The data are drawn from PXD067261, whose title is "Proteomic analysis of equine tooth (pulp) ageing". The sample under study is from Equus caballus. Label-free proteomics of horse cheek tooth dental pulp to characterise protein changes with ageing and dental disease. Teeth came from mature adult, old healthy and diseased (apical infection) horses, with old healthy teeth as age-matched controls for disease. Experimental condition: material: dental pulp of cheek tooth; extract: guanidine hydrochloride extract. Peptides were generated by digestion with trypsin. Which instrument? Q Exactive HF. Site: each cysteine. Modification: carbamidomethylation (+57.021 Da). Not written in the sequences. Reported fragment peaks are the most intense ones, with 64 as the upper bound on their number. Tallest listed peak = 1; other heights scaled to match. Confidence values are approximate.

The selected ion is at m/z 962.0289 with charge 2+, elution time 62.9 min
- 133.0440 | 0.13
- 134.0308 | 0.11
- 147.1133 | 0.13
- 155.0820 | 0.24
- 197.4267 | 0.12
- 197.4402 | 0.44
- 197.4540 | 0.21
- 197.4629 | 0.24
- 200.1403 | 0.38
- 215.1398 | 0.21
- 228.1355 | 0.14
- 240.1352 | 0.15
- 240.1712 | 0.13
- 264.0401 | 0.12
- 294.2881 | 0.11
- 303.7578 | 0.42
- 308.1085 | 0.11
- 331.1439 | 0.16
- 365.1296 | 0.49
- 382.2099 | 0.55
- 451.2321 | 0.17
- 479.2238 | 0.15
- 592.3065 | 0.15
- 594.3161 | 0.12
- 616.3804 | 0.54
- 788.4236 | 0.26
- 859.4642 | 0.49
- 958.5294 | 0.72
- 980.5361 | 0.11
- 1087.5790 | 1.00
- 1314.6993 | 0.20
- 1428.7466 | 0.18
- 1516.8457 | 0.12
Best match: NLPGINNLEVAGDVQLTR
P(correct): 0.90
Runners-up: -
Mods: none
Theoretical neutral mass: 1922.0221 Da
Precursor error: +11.0 ppm
Matched intensity: 58%
Backbone bonds with an ion: 9 of 17
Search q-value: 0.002
Protein match: Galectin (LOC100058771, F6VTF3)
Location: 351-368
Protein's organism: Equus caballus
Neutral mass: 1922.043 Da
Peak assignments: 155.0820 (int. PG) | 200.1403 (a2) | 215.1398 (int. LT) | 228.1355 (b2) | 382.2099 (b4) | 592.3065 (b6-NH3) | 616.3804 (y5) | 788.4236 (y7) | 859.4642 (y8) | 958.5294 (y9) | 1087.5790 (y10) | 1314.6993 (y12) | 1428.7466 (y13)